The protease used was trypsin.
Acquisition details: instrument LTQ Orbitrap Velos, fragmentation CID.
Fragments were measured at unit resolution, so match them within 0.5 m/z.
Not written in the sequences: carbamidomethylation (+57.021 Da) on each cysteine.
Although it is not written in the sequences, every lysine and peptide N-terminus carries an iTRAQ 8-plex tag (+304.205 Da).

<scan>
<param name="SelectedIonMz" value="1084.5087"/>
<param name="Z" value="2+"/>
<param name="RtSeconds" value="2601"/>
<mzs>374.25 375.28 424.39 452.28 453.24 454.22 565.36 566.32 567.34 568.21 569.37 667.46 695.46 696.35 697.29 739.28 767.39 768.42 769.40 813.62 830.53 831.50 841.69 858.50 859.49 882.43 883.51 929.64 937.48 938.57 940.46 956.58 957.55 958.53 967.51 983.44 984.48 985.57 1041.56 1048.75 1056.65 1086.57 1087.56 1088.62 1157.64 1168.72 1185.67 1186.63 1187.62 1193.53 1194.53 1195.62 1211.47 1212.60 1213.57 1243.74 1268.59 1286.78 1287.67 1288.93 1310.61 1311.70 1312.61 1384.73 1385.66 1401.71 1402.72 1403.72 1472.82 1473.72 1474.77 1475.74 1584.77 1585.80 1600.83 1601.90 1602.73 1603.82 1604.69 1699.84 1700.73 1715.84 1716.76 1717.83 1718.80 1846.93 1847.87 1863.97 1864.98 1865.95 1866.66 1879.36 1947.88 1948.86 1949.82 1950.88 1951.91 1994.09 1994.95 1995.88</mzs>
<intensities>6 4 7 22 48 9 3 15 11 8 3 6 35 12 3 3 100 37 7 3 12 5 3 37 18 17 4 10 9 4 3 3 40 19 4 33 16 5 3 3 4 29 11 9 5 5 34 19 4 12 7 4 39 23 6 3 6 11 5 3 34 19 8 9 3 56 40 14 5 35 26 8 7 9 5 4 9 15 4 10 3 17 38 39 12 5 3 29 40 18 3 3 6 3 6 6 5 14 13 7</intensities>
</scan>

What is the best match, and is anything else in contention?
FNEYVEVTDAQDYDR (very high)

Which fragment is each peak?
424.39: a1, 452.28: b1, 453.24: y3, 454.22: y3 isotope, 566.32: b2, 667.46: a3, 695.46: b3, 696.35: y5, 697.29: y5 isotope, 767.39: y6, 768.42: y6 isotope, 830.53: a4, 858.50: b4, 859.49: b4 isotope, 882.43: y7, 883.51: y7 isotope, 929.64: a5, 940.46: b5-17, 957.55: b5, 958.53: b5 isotope, 983.44: y8, 984.48: y8 isotope, 1086.57: b6, 1087.56: b6 isotope, 1157.64: a7, 1168.72: b7-17, 1185.67: b7, 1186.63: b7 isotope, 1193.53: y10-18, 1211.47: y10, 1212.60: y10 isotope, 1268.59: b8-18, 1286.78: b8, 1287.67: b8 isotope, 1310.61: y11, 1311.70: y11 isotope, 1384.73: b9-17, 1385.66: b9-17 isotope, 1401.71: b9, 1402.72: b9 isotope, 1472.82: b10, 1473.72: y12, 1474.77: y12 isotope, 1584.77: y13-18, 1600.83: b11, 1601.90: b11 isotope, 1602.73: y13, 1715.84: b12, 1716.76: y14, 1717.83: y14 isotope

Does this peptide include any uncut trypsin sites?
No, none.

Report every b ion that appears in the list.
b1, b2, b3, b4, b5, b6, b7, b8, b9, b10, b11 and b12.